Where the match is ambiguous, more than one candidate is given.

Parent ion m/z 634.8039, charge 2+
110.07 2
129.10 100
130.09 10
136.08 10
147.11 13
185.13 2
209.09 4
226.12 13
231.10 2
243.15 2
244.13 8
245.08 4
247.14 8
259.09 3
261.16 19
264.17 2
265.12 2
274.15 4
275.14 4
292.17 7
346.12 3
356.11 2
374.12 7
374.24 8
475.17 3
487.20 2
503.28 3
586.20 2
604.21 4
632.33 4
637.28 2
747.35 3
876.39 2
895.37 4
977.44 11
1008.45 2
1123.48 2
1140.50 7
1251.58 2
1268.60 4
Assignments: y1 +K at 147.11, y2 +N at 261.16, y3 +L at 374.24, y4 +E at 503.28, y5 +E at 632.33, y6 +D at 747.35, y7 +E at 876.39, y8 +T at 977.44, y9 +Y at 1140.50, b2 +KY at 292.17, b5 +TED at 637.28, b7 +EE at 895.37, b8 +L at 1008.45, y1-H2O at 129.10, y1-NH3 at 130.09, y2-H2O at 243.15, y2-NH3 at 244.13, y9-NH3 at 1123.48, b2-H2O at 274.15, b2-NH3 at 275.14, a2 at 264.17, parent at 1268.60, TE internal at 231.10, ED internal at 245.08, EE internal at 259.09, YT internal at 265.12, TED internal at 346.12, EDE-H2O internal at 356.11, EDE internal at 374.12, TEDE internal at 475.17, DEEL internal at 487.20, immonium Y at 136.08
Likeliest peptide: KYTEDEELNK
Reliability: near certain
Mods: none
Chemical formula: C54H85N13O22
Mass error: +0.0 ppm
Share of listed intensity explained: 87%
Cleavages seen: 9 of 9
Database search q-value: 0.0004
Observed mass: 1267.593 Da
Cleavage: one end was not made by the enzyme
Residues the ladder does not order: none

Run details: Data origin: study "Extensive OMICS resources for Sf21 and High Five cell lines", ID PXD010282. The study's record names Spodoptera frugiperda and Trichoplusia ni. Sample conditions: strain: Sf21; material: cells; extract: tryptic peptides, high pH reversed-phase prefractionated; method: MaxQuant Andromeda peak list, HCD FTMS. Proteins were digested with trypsin. Charge deconvolution was applied to those fragments whose charge was readable.